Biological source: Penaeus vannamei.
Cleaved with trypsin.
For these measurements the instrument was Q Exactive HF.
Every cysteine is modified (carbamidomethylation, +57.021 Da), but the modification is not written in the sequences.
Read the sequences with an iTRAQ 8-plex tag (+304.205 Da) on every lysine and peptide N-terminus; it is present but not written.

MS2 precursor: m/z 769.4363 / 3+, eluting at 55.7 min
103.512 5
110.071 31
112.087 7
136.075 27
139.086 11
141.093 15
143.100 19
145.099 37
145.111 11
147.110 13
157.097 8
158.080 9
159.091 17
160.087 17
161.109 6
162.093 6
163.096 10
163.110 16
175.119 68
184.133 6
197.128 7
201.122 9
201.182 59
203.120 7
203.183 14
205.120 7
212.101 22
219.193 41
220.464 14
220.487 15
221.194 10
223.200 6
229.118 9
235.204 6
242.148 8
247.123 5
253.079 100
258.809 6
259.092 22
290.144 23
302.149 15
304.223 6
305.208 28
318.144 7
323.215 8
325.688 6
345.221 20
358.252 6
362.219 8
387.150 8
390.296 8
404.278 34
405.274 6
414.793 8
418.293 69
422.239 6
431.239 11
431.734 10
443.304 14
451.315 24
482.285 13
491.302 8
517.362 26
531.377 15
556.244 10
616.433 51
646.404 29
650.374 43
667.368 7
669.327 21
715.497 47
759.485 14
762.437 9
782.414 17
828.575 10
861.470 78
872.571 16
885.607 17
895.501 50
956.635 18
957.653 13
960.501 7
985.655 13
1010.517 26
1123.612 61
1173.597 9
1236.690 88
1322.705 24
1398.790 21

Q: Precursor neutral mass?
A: 2305.287 Da = 3 × (m/z − 1.00728).

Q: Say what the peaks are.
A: y(1) +R = 175.12, y(3) +GL = 345.22, y(4) +H = 482.29, y(6) +PA = 650.37, y(6)^2 = 325.69, y(8) +PN = 861.47, y(8)^2 = 431.24, b(1) +V = 404.28, b(2) +L = 517.36, b(3) +V = 616.43, b(4) +V = 715.50, b(5) +I = 828.58, b(6) +G = 885.61, b(7) +A = 956.64, int(IGA) = 242.15, immonium H = 110.07, immonium R-NH3 = 112.09

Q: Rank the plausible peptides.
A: VLVVIGALM(+15.99)NDPNPAHGLR
ID confidence: high

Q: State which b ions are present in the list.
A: b1, b2, b3, b4, b5, b6 and b7.

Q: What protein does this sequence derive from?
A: E2 ubiquitin-conjugating enzyme (C7M84_011188, A0A3R7MV57), residues 103 to 121.

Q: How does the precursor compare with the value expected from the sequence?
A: Calculated m/z 769.4367 implies an error of -0.5 ppm.